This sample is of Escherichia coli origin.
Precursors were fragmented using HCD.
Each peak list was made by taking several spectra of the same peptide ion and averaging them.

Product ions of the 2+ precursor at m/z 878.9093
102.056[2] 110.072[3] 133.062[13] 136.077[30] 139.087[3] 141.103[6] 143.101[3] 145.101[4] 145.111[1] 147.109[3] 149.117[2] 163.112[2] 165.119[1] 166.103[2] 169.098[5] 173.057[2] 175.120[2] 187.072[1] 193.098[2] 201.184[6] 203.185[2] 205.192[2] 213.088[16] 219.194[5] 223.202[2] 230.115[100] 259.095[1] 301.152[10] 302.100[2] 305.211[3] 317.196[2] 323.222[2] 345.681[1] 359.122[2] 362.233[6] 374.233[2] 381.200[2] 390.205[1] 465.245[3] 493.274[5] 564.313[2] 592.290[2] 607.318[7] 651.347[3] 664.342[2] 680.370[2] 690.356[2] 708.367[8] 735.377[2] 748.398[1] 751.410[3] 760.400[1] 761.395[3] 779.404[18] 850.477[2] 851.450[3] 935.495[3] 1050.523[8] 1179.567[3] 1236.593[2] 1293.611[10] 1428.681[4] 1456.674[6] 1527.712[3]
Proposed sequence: (itraq8)-GMNTAVGDEGGYAPN [high, 99%]
Modified residues: an iTRAQ 8-plex tag on the N-terminus; Formula: C66[13C]7H113N20[15N]O27S; Explained intensity: 79%; Cleavages seen: 13 of 14; From protein: Enolase (eno, P0A6P9); Location: 201-215; Protein's organism: Escherichia coli
Assigned peaks: 133.062 (y1); 230.115 (y2); 301.152 (y3); 362.233 (b1); 493.274 (b2); 607.318 (b3); 708.367 (b4); 779.404 (b5); 935.495 (b7); 1050.523 (b8); 1179.567 (b9); 1236.593 (b10); 1293.611 (b11); 1456.674 (b12); 1527.712 (b13); 213.088 (y2-NH3); 690.356 (b4-H2O); 761.395 (b5-H2O); 680.370 (a4); 751.410 (a5); 1428.681 (a12); 141.103 (internal AP-CO); 169.098 (internal AP); 173.057 (internal GD); 187.072 (internal EG); 302.100 (internal GDE); 359.122 (internal GDEG); 102.056 (imm(E)); 136.077 (imm(Y)); 305.211 (whole tag)